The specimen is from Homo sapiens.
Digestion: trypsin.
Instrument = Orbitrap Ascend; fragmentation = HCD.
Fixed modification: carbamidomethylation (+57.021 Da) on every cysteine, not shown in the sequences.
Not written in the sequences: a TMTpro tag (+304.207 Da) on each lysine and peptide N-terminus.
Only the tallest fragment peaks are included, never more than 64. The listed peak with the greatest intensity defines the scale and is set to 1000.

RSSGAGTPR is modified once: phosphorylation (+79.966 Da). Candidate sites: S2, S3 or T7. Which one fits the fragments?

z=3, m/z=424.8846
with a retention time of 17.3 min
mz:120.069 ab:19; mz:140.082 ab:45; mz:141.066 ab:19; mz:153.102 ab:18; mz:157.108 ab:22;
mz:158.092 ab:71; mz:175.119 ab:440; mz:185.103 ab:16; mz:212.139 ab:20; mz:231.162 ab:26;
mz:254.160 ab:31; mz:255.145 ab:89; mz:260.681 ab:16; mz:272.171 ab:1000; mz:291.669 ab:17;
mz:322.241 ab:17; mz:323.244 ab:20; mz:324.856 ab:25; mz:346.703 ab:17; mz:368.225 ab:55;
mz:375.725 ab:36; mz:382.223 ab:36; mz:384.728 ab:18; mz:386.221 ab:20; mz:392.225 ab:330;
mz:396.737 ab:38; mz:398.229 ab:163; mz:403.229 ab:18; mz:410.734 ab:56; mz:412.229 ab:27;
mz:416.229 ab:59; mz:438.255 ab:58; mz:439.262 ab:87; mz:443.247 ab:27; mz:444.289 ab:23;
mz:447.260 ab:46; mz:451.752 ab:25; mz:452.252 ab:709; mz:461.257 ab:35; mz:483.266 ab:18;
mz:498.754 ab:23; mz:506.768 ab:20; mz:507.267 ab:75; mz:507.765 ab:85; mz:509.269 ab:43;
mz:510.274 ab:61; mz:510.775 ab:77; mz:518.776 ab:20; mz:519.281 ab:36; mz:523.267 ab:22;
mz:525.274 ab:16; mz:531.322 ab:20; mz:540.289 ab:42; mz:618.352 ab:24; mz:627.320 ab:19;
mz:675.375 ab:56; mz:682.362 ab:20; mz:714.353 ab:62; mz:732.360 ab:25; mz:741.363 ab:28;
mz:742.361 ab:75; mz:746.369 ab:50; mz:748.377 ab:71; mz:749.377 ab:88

The modification is located at T7, i.e. RSSGAGT(ph)PR. Looking at b4(2+) at 346.703, b5(2+) at 382.223 and b6(2+) at 410.734, the match is with T7, not with S3. With the modification on T7 there is a fit to b4(2+) at 346.703, b5(2+) at 382.223 and b6(2+) at 410.734; with it on S2 there is not.

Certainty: 0.99
Ions assigned:
y2 272.171
b7-H3PO4(2+) 452.252
y1 175.119
precursor-H3PO4(3+) 392.225
y2-NH3 255.145
y1-NH3 158.092
y8-H3PO4 714.353
b4-NH3 675.375
b6(2+) 410.734
y6-H3PO4 540.289
b5(2+) 382.223
y2-H2O 254.160
y4-H3PO4 412.229
b1(2+) 231.162
b3-NH3 618.352
y1-H2O 157.108
b2-NH3 531.322
y7-H3PO4 627.320
y5-H3PO4 483.266
b4(2+) 346.703